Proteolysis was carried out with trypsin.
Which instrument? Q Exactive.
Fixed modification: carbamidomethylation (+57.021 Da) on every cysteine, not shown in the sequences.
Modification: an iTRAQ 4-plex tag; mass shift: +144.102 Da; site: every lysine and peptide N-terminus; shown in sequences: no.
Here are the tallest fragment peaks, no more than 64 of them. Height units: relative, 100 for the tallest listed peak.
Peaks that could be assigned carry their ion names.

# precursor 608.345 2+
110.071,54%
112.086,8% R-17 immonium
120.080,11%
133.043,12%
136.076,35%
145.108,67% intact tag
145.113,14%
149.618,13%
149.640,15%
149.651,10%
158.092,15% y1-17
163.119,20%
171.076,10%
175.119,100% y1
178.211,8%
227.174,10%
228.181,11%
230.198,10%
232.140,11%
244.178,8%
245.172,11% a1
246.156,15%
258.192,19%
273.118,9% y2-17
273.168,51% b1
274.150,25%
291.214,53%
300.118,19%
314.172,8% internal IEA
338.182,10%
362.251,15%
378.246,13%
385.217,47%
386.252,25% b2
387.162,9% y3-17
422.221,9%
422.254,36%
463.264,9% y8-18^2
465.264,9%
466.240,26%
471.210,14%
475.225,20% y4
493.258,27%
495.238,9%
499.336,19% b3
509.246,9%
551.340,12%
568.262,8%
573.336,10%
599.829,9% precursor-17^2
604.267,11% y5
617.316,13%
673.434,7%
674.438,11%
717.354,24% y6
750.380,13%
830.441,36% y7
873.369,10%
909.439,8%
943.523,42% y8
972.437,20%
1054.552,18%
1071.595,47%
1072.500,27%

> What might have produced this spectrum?
QIIIEANDR
Assignment confidence: very high, 99%

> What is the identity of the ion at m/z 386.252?
Identity of m/z 386.252: b2 - the first 2 residues (QI), charge 1+.